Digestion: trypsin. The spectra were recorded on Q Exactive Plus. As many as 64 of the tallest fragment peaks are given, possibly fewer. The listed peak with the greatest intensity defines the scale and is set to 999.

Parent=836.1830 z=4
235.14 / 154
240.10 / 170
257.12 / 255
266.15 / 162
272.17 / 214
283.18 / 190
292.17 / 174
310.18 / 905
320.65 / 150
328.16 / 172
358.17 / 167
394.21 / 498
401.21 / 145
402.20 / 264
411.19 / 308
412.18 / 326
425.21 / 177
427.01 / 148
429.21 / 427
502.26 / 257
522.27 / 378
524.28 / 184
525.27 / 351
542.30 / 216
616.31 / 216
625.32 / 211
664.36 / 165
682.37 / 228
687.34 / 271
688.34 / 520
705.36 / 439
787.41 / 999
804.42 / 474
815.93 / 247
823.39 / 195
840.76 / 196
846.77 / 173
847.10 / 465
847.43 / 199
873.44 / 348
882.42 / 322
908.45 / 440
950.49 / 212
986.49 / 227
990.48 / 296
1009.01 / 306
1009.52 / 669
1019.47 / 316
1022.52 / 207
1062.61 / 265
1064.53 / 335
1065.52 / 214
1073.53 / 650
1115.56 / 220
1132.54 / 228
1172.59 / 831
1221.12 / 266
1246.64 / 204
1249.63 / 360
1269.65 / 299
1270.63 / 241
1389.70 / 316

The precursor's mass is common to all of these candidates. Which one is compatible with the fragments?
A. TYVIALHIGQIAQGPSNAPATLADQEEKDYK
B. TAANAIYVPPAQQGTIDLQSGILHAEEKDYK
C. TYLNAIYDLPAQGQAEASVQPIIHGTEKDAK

B, i.e. TAANAIYVPPAQQGTIDLQSGILHAEEKDYK.

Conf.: 99%
What each peak is:
- internal-QQ, 257.12
- internal-PPA, 266.15
- y2-H2O, 292.17
- y2, 310.18
- b4, 358.17
- internal-PPAQ, 394.21
- a5, 401.21
- b5-H2O, 411.19
- b5-NH3, 412.18
- y3, 425.21
- b5, 429.21
- internal-PPAQQ, 522.27
- b6-H2O, 524.28
- b6-NH3, 525.27
- b6, 542.30
- b7-H2O, 687.34
- b7-NH3, 688.34
- b7, 705.36
- b8-NH3, 787.41
- b8, 804.42
- y14++, 815.93
- y23+++, 846.77
- y23+++ isotope, 847.10
- y15++, 873.44
- y7, 882.42
- y18++, 1009.01
- y18++ isotope, 1009.52
- y8, 1019.47
- y19-NH3++, 1064.53
- y21++, 1172.59
- y22++, 1221.12
- y23++, 1269.65
- y12, 1389.70